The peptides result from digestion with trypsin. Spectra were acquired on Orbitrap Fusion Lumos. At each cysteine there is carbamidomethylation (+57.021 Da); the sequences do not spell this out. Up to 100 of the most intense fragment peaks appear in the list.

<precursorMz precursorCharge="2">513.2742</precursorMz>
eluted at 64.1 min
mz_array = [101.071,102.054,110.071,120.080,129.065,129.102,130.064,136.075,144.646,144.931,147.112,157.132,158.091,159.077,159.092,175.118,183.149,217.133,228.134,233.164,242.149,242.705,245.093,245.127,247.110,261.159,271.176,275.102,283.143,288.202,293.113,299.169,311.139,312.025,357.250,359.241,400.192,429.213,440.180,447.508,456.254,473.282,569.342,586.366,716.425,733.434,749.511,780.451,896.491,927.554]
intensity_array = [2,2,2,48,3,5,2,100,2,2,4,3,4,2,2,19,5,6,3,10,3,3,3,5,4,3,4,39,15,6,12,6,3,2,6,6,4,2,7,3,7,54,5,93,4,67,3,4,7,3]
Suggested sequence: EYFVQALR
Match confidence: high
Modifications: none
Formula: C48H72N12O13
Calculated monoisotopic mass: 1024.5342 Da
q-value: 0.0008
Stretches of unproven order: V4-Q5
Identified fragments:
101.071 → imm. Q
102.054 → a1+
120.080 → imm. F
136.075 → imm. Y
158.091 → y1-NH3+
175.118 → y1+
228.134 → int. VQ
271.176 → y2-NH3+
275.102 → b2-H2O+
283.143 → int. YF-CO
288.202 → y2+
293.113 → b2+
299.169 → int. VQA
311.139 → int. YF
359.241 → y3+
440.180 → b3+
569.342 → y5-NH3+
586.366 → y5+
733.434 → y6+
896.491 → y7+